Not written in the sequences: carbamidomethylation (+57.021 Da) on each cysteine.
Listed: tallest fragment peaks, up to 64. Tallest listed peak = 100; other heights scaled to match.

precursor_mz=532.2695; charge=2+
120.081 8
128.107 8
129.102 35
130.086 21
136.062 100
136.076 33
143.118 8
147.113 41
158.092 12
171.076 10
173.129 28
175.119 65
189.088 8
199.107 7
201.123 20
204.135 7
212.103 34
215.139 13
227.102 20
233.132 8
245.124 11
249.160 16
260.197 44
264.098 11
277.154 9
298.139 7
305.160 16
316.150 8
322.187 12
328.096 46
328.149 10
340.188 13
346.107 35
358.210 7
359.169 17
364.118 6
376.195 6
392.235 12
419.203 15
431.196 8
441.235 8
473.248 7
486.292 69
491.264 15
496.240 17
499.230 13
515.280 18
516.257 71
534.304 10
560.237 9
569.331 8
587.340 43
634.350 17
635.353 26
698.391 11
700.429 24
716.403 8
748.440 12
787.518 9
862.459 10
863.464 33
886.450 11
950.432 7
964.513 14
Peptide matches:
* ESM(+15.99)ITPEIK (prob. 0.99)
Modified residues: oxidation on M3; Formula: C45H78N10O17S; Calculated mass: 1062.5267 Da; Precursor mass error: -2.1 ppm; Intensity explained: 30%; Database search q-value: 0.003; Neutral mass: 1062.524 Da; Order taken from the database: E1-M3, P6-E7
Marked peaks: 486.292 is y4 | 260.197 is y2 | 587.340 is y5 | 147.113 is y1 | 129.102 is y1-H2O | 346.107 is b3-H2O | 700.429 is y6 | 130.086 is y1-NH3 | 340.188 is internal-PEI | 328.149 is internal-TPE | 560.237 is b5-H2O | 189.088 is a2 | 441.235 is internal-ITPE | 569.331 is y5-H2O | 364.118 is b3

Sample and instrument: Recorded for this sample: organism: Metallosphaera javensis and Candidatus Micrarchaeota ARM-1; material: whole cells; treatment: co-culture with symbiont ARM-1. The digest was prepared with trypsin. MS instrument: Orbitrap Exploris 480 | fragmentation: HCD.